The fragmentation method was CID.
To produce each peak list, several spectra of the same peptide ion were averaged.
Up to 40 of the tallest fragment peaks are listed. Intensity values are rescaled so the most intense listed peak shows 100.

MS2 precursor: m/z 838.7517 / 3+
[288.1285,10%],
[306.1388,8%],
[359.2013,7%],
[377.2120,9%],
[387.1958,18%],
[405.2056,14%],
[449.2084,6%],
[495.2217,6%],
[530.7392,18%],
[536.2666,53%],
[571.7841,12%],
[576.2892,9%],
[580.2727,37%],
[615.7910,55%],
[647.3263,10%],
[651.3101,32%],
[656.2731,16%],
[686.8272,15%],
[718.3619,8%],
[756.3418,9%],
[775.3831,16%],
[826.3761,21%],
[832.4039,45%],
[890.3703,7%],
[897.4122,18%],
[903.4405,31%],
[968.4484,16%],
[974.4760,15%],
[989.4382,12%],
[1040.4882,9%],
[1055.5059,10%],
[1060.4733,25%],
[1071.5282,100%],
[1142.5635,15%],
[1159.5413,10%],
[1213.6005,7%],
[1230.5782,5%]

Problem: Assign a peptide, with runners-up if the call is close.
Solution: FASVPC[Carbamidomethyl]GGGGVAVAAAAPAAGGAASAAEAK, probability 99%

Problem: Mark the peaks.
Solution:
y13: 1071.5282
y13^2+: 536.2666
y10: 832.4039
y11: 903.4405
b12: 1060.4733
b4-H2O: 387.1958
y9: 775.3831
y12: 974.4760
y14: 1142.5635
b4: 405.2056
y14^2+: 571.7841
b11: 989.4382
y26^2+: 1055.5059
y7: 647.3263
b3-H2O: 288.1285
b13: 1159.5413
y6: 576.2892
a4: 377.2120
b3: 306.1388
y8: 718.3619
y15: 1213.6005
b10: 890.3703
b14: 1230.5782